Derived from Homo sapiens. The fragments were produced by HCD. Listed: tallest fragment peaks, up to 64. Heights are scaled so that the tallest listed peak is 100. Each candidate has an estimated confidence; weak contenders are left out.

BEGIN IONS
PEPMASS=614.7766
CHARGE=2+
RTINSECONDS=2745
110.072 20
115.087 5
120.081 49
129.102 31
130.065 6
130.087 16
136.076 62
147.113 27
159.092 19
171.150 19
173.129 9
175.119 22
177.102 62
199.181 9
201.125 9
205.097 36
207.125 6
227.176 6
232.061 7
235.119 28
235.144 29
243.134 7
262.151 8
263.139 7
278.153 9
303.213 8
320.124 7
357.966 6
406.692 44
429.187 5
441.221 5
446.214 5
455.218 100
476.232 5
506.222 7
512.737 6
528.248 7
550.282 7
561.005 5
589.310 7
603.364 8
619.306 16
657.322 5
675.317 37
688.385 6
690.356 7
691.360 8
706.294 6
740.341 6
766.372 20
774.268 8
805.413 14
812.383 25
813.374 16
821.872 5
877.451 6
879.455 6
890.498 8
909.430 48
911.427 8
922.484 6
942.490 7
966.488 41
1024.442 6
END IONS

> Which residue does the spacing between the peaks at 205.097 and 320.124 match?
The gap equals 115.027 and corresponds to aspartate (D), which has a residue mass of 115.027.

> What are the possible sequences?
GFDPHFSYMK - very high

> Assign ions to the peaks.
147.113 (y1) | 278.153 (y2) | 441.221 (y3) | 528.248 (y4) | 675.317 (y5) | 812.383 (y6) | 406.692 (y6(2+)) | 909.430 (y7) | 455.218 (y7(2+)) | 512.737 (y8(2+)) | 205.097 (b2) | 320.124 (b3) | 129.102 (y1-H2O) | 130.087 (y1-NH3) | 446.214 (y7-H2O(2+)) | 177.102 (a2) | 207.125 (int. PH-CO) | 235.119 (int. PH) | 110.072 (immonium H) | 120.081 (immonium F) | 136.076 (immonium Y)

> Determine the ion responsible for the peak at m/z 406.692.
The m/z 406.692 peak is y6(2+), meaning the last 6 residues (HFSYMK), charge 2+.